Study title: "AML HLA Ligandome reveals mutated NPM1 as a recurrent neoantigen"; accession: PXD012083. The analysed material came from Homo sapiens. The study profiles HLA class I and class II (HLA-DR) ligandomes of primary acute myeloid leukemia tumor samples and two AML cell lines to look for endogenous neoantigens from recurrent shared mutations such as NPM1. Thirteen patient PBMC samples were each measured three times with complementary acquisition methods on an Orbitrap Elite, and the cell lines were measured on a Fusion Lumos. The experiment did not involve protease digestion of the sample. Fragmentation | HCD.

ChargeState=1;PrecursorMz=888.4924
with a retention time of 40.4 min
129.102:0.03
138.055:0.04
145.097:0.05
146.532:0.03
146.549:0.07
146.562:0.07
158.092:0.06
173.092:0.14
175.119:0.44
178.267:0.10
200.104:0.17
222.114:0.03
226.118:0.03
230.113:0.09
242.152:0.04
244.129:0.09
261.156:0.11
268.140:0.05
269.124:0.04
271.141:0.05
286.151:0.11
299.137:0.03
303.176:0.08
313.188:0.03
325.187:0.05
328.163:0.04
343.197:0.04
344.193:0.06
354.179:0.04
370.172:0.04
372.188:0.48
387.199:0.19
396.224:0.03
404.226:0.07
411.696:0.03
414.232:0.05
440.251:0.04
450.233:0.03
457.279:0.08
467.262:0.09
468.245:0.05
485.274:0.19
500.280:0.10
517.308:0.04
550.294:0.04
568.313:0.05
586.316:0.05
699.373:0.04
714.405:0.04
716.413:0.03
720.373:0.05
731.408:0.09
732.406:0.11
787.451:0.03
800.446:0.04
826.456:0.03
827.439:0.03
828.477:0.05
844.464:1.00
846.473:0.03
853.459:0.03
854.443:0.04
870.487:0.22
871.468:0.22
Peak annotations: 175.119 is y(1); 303.176 is y(2); 404.226 is y(3); 517.308 is y(4); 716.413 is y(6); 787.451 is y(7); 173.092 is b(2); 244.129 is b(3); 372.188 is b(4); 485.274 is b(5); 586.316 is b(6); 500.280 is y(4)-NH3; 699.373 is y(6)-NH3; 354.179 is b(4)-H2O; 467.262 is b(5)-H2O; 468.245 is b(5)-NH3; 568.313 is b(6)-H2O; 145.097 is a(2); 344.193 is a(4); 457.279 is a(5); 870.487 is parent-H2O; 871.468 is parent-NH3; 200.104 is int AQ; 230.113 is int TQ; 242.152 is int QI; 271.141 is int AAQ; 313.188 is int AQI; 325.187 is int QIT-H2O; 343.197 is int QIT; 414.232 is int AQIT
Best hit: TAAQITQR
Estimated confidence: 99%
PTMs: none
Elemental formula: C36H65N13O13
Calculated mass: 887.4825 Da
Precursor error: +3.0 ppm
Intensity explained: 53%
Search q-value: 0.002
Measured neutral mass: 887.485 Da
Residues the ladder does not order: none